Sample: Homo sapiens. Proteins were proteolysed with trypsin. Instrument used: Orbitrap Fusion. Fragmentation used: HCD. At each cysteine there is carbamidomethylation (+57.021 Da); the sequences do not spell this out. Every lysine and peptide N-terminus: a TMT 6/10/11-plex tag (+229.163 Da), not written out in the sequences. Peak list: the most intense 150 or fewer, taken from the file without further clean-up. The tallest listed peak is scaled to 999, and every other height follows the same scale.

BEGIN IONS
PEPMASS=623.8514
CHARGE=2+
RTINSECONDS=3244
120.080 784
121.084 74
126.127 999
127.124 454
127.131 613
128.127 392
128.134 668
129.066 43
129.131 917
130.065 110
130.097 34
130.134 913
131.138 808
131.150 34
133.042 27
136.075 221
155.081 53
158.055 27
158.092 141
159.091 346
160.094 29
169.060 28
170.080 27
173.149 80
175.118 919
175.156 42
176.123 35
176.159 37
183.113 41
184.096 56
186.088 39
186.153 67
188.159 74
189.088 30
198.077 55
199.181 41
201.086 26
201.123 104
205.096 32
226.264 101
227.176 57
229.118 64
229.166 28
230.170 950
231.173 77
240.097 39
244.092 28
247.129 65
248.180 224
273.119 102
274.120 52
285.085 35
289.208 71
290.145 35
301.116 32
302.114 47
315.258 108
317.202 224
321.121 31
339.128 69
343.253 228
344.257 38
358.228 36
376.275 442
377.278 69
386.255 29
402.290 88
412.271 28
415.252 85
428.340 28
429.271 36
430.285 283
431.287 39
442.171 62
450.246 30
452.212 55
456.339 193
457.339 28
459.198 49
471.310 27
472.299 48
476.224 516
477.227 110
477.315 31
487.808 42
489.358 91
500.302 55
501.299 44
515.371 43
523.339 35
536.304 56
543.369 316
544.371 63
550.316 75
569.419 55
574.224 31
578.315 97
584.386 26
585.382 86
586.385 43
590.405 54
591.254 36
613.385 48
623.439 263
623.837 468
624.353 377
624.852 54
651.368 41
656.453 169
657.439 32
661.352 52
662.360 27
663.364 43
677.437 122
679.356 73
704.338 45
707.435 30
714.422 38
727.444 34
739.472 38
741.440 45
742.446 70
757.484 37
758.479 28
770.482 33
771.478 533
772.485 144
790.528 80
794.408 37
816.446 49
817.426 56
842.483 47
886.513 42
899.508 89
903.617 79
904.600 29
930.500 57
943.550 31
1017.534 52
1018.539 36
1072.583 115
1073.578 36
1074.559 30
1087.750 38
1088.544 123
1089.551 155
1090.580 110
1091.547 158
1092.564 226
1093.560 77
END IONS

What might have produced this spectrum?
{"SLLLDWDR": "confident"}

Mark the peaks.
175.118 y1, 290.145 y2, 476.224 y3, 591.254 y4, 704.338 y5, 817.426 y6, 930.500 y7, 317.202 b1, 430.285 b2, 543.369 b3, 656.453 b4, 771.478 b5, 1072.583 b7, 158.092 y1-NH3, 273.119 y2-NH3, 459.198 y3-NH3, 574.224 y4-NH3, 412.271 b2-H2O, 289.208 a1, 402.290 a2, 515.371 a3, 159.091 W immonium, 230.170 cleaved tag, 126.127 reporter, 127.124 reporter, 127.131 reporter, 128.127 reporter, 128.134 reporter, 129.131 reporter, 130.134 reporter, 131.138 reporter, 131.150 reporter, 160.094 W immonium isotope, 176.123 y1 isotope, 231.173 cleaved tag isotope, 431.287 b2 isotope, 477.227 y3 isotope, 544.371 b3 isotope, 772.485 b5 isotope, 1073.578 b7 isotope

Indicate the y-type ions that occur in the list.
y1, y2, y3, y4, y5, y6 and y7.